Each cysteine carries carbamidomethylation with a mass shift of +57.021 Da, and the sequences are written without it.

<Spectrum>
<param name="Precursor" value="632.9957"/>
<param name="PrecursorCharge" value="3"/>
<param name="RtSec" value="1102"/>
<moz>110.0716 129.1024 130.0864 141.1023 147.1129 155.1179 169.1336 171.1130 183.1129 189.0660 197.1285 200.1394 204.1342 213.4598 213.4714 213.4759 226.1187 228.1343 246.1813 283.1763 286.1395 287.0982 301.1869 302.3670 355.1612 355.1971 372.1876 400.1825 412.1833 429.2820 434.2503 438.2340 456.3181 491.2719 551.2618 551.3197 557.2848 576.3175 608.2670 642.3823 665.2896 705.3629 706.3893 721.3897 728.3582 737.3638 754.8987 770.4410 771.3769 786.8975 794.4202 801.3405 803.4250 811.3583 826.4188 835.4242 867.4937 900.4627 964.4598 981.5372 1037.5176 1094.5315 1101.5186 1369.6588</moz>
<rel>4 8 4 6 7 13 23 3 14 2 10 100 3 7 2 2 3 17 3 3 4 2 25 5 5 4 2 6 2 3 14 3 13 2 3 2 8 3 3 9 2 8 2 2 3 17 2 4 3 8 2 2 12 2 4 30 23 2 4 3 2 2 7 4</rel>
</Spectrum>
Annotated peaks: y1 +K = 147.1129 | y2 +G = 204.1342 | y3 +P = 301.1869 | y4 +K = 429.2820 | y5 +M[+15.9949] = 576.3175 | y6 +E = 705.3629 | y8 +CV = 964.4598 | y9 +H = 1101.5186 | y9++ = 551.2618 | y13++ = 737.3638 | y14++ +V = 786.8975 | y15++ +P = 835.4242 | y15+++ = 557.2848 | b2 +NI = 228.1343 | y1-H2O = 129.1024 | y1-NH3 = 130.0864 | y3-H2O = 283.1763 | y8-CH4SO = 900.4627 | y9-CH4SO = 1037.5176 | y13-H2O++ = 728.3582 | y14-CH4SO++ = 754.8987 | y15-CH4SO++ = 803.4250 | y15-H2O++ = 826.4188 | a2 = 200.1394 | int PV-CO = 169.1336 | int PV = 197.1285 | int PVGT = 355.1971 | imm(H) = 110.0716
Peptide call: NIPVGTTIHCVEM[+15.9949]KPGK (99%)
Molecular formula: C81H137N23O25S2 | Share of listed intensity explained: 64% | Bond coverage: 11 of 16 | Protein's organism: Legionella pneumophila | Order not fixed by the main ion series: N1-I2, G5-I8, C10-V11

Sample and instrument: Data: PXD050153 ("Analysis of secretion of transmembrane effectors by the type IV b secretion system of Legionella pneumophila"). The sample derives from Legionella pneumophila. The protease here was trypsin. Measured on Q Exactive (HCD).